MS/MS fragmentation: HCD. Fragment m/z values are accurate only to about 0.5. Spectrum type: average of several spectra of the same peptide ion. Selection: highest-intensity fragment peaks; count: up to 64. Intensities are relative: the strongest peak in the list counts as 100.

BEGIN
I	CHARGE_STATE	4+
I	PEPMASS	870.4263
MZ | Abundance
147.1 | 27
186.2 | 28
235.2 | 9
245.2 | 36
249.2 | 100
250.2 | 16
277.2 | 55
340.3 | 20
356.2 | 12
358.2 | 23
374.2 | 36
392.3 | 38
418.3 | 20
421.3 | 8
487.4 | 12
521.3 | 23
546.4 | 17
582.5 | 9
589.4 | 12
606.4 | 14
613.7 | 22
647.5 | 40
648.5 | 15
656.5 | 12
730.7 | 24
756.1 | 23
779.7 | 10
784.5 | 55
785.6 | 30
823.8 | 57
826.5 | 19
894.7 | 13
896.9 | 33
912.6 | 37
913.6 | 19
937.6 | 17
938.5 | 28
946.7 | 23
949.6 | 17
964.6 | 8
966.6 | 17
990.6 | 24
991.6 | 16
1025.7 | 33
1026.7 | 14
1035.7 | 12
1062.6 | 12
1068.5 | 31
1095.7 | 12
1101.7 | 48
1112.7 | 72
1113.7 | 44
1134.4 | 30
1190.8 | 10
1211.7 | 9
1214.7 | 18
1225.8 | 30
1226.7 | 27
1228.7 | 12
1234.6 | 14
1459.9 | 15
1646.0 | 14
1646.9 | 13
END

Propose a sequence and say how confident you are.
FEDELQTTHLPEM(ox)VFGESFLSLQHTQTGIK (99%)

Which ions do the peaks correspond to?
mz,ion
147.1,y1
418.3,y4
546.4,y5
647.5,y6
784.5,y7
912.6,y8
1025.7,y9
1112.7,y10
1225.8,y11
613.7,y11++
1459.9,y13
730.7,y13++
1646.0,y15
823.8,y15++
896.9,y16++
946.7,y17++
756.1,y20+++
949.6,y25+++
1068.5,y28+++
277.2,b2
392.3,b3
521.3,b4
964.6,b8
1101.7,b9
1214.7,b10
656.5,b11++
894.7,y8-H2O
1095.7,y10-NH3
374.2,b3-H2O
249.2,a2
606.4,a5
648.5,y6 isotope
785.6,y7 isotope
913.6,y8 isotope
1026.7,y9 isotope
1113.7,y10 isotope
1226.7,y11 isotope
1646.9,y15 isotope

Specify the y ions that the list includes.
y1, y4, y5, y6, y7, y8, y9, y10, y11, y13, y15, y16, y17, y20, y25 and y28.

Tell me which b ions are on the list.
b2, b3, b4, b8, b9, b10 and b11.

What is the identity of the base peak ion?
For m/z 249.2, the assignment is a2: the first 2 residues (FE), charge 1+, minus CO.